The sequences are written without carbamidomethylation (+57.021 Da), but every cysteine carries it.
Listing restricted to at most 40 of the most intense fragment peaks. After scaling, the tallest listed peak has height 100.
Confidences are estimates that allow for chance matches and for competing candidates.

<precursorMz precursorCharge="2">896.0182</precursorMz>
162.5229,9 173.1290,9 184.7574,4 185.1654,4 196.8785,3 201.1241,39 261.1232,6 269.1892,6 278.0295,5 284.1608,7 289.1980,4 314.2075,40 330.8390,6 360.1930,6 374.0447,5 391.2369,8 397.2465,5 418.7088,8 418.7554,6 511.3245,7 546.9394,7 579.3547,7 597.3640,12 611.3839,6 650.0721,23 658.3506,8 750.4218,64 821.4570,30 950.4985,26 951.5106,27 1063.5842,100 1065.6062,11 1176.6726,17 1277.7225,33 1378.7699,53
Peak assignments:
mz,ion
391.2369,y3+ +MLK
750.4218,y6+ +PYV
821.4570,y7+ +A
950.4985,y8+ +E
1063.5842,y9+ +L
1176.6726,y10+ +I
1277.7225,y11+ +T
1378.7699,y12+ +T
201.1241,b2+ +TV
314.2075,b3+ +I
597.3640,b6-H2O+
173.1290,a2+
261.1232,int. PY
360.1930,int. PYV
Best candidate: TVIVTTILEAPYVMLK
P(correct): 0.99
PTMs: none; Chemical formula: C84H143N17O23S; Calculated mass: 1790.0263 Da; Error: -2.5 ppm; Matched intensity: 73%; Cleavages seen: 10 of 15; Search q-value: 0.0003; Order taken from the database: T1-V2, P11-V13, M14-K16

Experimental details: Material from Carassius carassius was analysed. Sample conditions: material: brain; extract: phosphopeptides (TiO2 enrichment). Proteolysis: trypsin. The mass spectrometer used for acquisition was Q Exactive.